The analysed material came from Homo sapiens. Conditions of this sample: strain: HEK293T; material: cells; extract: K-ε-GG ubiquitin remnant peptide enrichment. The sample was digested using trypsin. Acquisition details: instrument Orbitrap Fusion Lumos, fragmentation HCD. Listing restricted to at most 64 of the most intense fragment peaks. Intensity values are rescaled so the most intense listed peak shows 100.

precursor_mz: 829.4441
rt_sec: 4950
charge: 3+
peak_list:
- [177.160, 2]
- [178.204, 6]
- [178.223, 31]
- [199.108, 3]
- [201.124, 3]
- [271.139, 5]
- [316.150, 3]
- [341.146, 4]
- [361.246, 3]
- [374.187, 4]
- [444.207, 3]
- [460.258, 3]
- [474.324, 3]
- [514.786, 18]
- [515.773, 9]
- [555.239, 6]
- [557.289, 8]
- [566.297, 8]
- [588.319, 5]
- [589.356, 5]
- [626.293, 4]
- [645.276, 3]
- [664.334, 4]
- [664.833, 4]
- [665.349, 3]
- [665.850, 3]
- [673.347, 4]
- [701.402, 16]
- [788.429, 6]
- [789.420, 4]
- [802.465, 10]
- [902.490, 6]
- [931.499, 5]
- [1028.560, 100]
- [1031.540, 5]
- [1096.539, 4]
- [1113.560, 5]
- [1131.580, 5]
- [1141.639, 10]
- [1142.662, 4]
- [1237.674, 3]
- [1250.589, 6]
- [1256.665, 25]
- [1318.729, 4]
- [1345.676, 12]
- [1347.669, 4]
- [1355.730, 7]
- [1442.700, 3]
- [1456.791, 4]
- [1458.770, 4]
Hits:
#1 MK[GG]TILSNQTVDIPENVDITLK (prob. 0.99)
PTMs: a diglycine remnant of ubiquitin on K2
Elemental formula: C107H184N28O37S
Theoretical neutral mass: 2485.3098 Da
Error: +0.3 ppm
Intensity explained: 75%
Bonds covered: 15 of 20
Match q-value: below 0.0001
Protein: Large ribosomal subunit protein uL6 (RPL9, P32969)
Residues whose order the peaks leave open: M1-K2, T3-I4, N15-V16, T19-K21
Peak assignments:
m/z 1028.56: y9
m/z 1256.67: y11
m/z 514.79: y9^2
m/z 701.40: b5
m/z 1345.68: b11
m/z 802.47: y7
m/z 1141.64: y10
m/z 515.77: b8^2
m/z 566.30: b9^2
m/z 557.29: b9-18^2
m/z 1355.73: y12
m/z 902.49: b7
m/z 788.43: b6
m/z 555.24: PENVD internal
m/z 588.32: b4
m/z 931.50: y8
m/z 589.36: y5
m/z 1113.56: b9-18
m/z 1131.58: b9
m/z 664.83: b11-17^2
m/z 374.19: b2
m/z 1456.79: y13
m/z 341.15: PEN internal
m/z 1458.77: b12
m/z 673.35: b11^2
m/z 664.33: b11-18^2
m/z 316.15: TVD internal
m/z 201.12: LS internal
m/z 444.21: QTVD internal
m/z 361.25: y3
m/z 474.32: y4